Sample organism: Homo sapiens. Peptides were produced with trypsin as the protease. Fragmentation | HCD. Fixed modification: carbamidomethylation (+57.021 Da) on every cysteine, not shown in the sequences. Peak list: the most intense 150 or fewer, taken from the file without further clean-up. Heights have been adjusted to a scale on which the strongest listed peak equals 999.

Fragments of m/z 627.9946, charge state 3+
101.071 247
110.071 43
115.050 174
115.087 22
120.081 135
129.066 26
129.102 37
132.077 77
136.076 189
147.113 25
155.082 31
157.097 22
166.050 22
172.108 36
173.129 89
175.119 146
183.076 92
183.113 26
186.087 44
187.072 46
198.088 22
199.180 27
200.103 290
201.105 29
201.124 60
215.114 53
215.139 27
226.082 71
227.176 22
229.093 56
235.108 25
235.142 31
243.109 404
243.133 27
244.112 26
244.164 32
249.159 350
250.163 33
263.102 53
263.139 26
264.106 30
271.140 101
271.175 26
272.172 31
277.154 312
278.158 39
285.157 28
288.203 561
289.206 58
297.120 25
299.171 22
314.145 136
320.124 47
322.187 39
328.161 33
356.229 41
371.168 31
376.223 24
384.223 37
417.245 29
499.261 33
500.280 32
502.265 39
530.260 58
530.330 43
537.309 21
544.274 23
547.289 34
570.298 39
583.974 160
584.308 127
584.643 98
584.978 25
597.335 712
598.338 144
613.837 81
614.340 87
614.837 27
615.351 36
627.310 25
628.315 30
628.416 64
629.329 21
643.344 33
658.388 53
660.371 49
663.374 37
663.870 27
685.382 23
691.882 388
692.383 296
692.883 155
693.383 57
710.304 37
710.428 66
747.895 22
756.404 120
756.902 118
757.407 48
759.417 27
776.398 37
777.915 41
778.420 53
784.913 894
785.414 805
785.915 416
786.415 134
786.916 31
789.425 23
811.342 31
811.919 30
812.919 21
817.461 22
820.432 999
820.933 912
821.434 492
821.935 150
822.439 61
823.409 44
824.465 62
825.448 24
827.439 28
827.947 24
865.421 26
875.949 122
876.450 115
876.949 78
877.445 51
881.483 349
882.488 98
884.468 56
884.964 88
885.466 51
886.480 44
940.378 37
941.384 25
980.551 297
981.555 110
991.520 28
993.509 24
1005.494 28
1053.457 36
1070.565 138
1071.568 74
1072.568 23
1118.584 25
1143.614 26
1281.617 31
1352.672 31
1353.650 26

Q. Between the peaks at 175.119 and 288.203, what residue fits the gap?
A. Observed 113.084, residue mass 113.084, matched to leucine or isoleucine (L/I).

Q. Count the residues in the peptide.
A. 17 residues.

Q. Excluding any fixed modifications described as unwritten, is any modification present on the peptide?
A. Yes. What should be reported: carbamylation on the N-terminus.

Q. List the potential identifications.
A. (carb)-AQAGEGVRPSPMQLELR, probability 99%

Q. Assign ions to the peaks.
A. 101.07 = immonium Q; 115.05 = b_1; 129.07 = internal AG; 129.10 = internal GV-CO; 157.10 = internal GV; 172.11 = internal QA-CO; 175.12 = y_1; 187.07 = internal GE; 200.10 = internal QA; 201.11 = internal QA isotope; 215.11 = a_2; 215.14 = internal LE-CO; 226.08 = b_2-NH3; 243.11 = b_2; 243.13 = internal LE; 244.11 = b_2 isotope; 271.18 = y_2-NH3; 288.20 = y_2; 289.21 = y_2 isotope; 297.12 = b_3-NH3; 314.15 = b_3; 371.17 = b_4; 417.25 = y_3; 530.33 = y_4; 547.29 = y_15+++; 613.84 = y_10++; 614.34 = y_10++ isotope; 614.84 = y_10++ 2nd isotope; 658.39 = y_5; 663.37 = y_11++; 663.87 = y_11++ isotope; 691.88 = y_12++; 692.38 = y_12++ isotope; 692.88 = y_12++ 2nd isotope; 693.38 = y_12++ 3rd isotope; 747.90 = y_13-NH3++; 756.40 = y_13++; 756.90 = y_13++ isotope; 757.41 = y_13++ 2nd isotope; 776.40 = y_14-NH3++; 784.91 = y_14++; 785.41 = y_14++ isotope; 785.92 = y_14++ 2nd isotope; 786.42 = y_14++ 3rd isotope; 789.43 = y_6; 811.92 = y_15-NH3++; 820.43 = y_15++; 820.93 = y_15++ isotope; 821.43 = y_15++ 2nd isotope; 821.94 = y_15++ 3rd isotope; 875.95 = y_16-NH3++; 876.45 = y_16-NH3++ isotope; 876.95 = y_16-NH3++ 2nd isotope; 877.45 = y_16-NH3++ 3rd isotope; 884.47 = y_16++; 884.96 = y_16++ isotope; 885.47 = y_16++ 2nd isotope; 886.48 = y_7; 1070.57 = y_9; 1071.57 = y_9 isotope; 1072.57 = y_9 2nd isotope